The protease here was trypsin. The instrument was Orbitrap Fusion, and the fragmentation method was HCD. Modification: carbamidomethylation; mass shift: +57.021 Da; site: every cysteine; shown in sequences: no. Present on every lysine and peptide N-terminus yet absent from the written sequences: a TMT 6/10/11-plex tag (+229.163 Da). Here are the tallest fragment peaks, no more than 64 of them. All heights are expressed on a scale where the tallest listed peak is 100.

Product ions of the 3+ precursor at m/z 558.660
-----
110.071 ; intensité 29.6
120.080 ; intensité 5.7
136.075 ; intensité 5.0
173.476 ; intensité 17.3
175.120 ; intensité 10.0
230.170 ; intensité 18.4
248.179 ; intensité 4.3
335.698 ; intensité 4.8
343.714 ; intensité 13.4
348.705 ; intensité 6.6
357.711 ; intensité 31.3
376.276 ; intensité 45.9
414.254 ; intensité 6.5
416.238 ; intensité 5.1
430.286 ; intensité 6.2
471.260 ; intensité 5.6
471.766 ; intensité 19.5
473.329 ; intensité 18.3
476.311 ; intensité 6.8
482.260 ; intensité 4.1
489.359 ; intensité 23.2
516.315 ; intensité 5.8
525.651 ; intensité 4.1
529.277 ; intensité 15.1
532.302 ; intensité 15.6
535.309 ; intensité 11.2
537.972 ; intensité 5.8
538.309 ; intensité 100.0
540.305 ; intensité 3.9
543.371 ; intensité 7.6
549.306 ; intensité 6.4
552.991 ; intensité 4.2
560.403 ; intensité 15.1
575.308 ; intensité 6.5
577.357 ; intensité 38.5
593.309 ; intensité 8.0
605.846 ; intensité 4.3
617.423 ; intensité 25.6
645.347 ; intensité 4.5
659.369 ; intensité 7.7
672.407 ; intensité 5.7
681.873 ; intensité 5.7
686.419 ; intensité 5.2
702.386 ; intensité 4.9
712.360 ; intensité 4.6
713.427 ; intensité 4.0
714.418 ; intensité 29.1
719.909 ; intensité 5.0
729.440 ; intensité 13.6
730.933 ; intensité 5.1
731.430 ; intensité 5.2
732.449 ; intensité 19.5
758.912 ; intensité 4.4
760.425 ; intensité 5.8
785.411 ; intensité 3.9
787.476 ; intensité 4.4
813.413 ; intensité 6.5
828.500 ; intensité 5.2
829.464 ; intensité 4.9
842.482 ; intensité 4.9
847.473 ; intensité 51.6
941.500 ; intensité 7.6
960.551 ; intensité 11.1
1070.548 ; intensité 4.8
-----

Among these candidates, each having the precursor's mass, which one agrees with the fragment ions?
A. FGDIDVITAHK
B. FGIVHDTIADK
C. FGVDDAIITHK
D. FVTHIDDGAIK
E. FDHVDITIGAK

D
Matched b and y ion counts: 1 for A, 1 for B, 1 for C, 16 for D and 3 for E.

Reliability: near certain, 99%
Marked peaks:
110.071	imm. H
120.080	imm. F
230.170	tag ion
348.705	b4-H2O++
357.711	b4++
376.276	y1
414.254	b5++
471.766	b6++
476.311	b2
489.359	y2
529.277	b7++
540.305	y8-H2O++
543.371	y3-NH3
549.306	y8++
552.991	precursor-NH3+++
560.403	y3
577.357	b3
593.309	b9++
617.423	y4
686.419	a4
714.418	b4
732.449	y5
829.464	y6-H2O
847.473	y6
960.551	y7